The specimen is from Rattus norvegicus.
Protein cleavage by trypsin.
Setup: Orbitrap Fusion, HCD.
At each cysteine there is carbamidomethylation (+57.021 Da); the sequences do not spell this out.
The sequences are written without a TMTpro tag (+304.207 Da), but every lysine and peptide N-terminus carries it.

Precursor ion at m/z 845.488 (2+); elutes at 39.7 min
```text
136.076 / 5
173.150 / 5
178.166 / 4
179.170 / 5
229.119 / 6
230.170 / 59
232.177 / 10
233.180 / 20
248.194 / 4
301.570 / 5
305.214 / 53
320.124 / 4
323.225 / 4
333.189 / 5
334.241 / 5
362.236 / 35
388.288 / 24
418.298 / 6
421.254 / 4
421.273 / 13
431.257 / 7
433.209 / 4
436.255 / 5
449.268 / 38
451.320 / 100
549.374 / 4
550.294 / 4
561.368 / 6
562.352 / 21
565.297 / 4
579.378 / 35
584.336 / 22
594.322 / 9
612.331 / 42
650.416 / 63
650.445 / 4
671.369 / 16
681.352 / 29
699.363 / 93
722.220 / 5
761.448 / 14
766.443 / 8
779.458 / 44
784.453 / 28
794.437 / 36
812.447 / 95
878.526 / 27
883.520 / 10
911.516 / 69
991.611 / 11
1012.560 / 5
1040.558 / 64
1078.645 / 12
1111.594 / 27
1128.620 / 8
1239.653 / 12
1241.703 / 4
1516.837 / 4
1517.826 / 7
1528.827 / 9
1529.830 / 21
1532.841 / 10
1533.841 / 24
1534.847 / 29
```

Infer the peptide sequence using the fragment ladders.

Precursor at m/z 845.488 and 2+, hence neutral mass 1688.961 Da.

From a start of water plus a proton (19.018), the y ions read from the C-terminal end:
y1 451.320: +432.302 = K(+304.21)
y2 579.378: +128.058 = Q
y3 650.416: +71.038 = A
y4 779.458: +129.042 = E
y5 878.526: +99.068 = V
y6 991.611: +113.085 = L/I
y7 1078.645: +87.034 = S
y8 1241.703: +163.058 = Y
End of the y ladder to MH+: 448.27 = possibly G + S, after taking off the terminal +304.21 (order not shown)

b ladder as read from the N-terminus, with a proton (1.007) as the base:
b1 362.236: +361.229 = G with the terminal +304.21
b2 449.268: +87.032 = S
b3 612.331: +163.063 = Y
b4 699.363: +87.032 = S
b5 812.447: +113.084 = L/I
b6 911.516: +99.069 = V
b7 1040.558: +129.042 = E
b8 1111.594: +71.036 = A
b9 1239.653: +128.059 = Q
Spacing between the final b ion and MH+ minus water: 432.31 = K(+304.21)

The matched peptide reads GSYSLVEAQK and has a calculated mass of 1688.959 Da. The ladders do not distinguish L from I.

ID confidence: 99%
Peak annotations: Y immonium 136.076 | int(VE) 229.119 | tag ion 305.214 | a1 334.241 | b1 362.236 | a2 421.273 | b2-18 431.257 | b2 449.268 | y1 451.320 | y2-18 561.368 | y2-17 562.352 | y2 579.378 | a3 584.336 | b3-18 594.322 | b3 612.331 | y3 650.416 | a4 671.369 | b4-18 681.352 | b4 699.363 | y4-18 761.448 | y4 779.458 | a5 784.453 | b5-18 794.437 | b5 812.447 | y5 878.526 | a6 883.520 | b6 911.516 | y6 991.611 | a7 1012.560 | b7 1040.558 | y7 1078.645 | b8 1111.594 | b9 1239.653 | y8 1241.703